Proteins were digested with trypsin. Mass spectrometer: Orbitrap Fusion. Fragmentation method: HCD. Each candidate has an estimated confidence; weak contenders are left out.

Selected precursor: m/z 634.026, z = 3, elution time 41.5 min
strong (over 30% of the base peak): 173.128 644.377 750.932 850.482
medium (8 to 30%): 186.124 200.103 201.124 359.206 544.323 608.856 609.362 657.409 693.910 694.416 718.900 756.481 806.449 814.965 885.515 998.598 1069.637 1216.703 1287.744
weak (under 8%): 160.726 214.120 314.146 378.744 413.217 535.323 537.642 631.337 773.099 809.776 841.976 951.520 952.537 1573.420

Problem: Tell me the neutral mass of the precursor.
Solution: Result 1899.056 Da; calc: (m/z − 1.00728) × 3.

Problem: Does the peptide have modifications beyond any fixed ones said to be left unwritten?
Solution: No modification to report.

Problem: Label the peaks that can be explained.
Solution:
* 359.206 = y3
* 544.323 = y5
* 657.409 = y6
* 756.481 = y7
* 378.744 = y7^2
* 885.515 = y8
* 998.598 = y9
* 1069.637 = y10
* 535.323 = y10^2
* 1216.703 = y11
* 608.856 = y11^2
* 1287.744 = y12
* 644.377 = y12^2
* 693.910 = y13^2
* 750.932 = y14^2
* 814.965 = y15^2
* 850.482 = y16^2
* 201.124 = b2
* 806.449 = y15-17^2
* 841.976 = y16-17^2
* 173.128 = a2
* 186.124 = internal GK
* 200.103 = internal AQ
* 214.120 = internal NV
* 314.146 = internal AQN
* 413.217 = internal VAQN
* 609.362 = y11^2 13C
* 694.416 = y13^2 13C

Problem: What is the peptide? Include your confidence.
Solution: TVAQNVAFALEVIGKPSR
Est. probability: 99%
Not ruled out: -

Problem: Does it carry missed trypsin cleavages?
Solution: No, none.

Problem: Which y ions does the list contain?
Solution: y3, y5, y6, y7, y8, y9, y10, y11, y12, y13, y14, y15 and y16.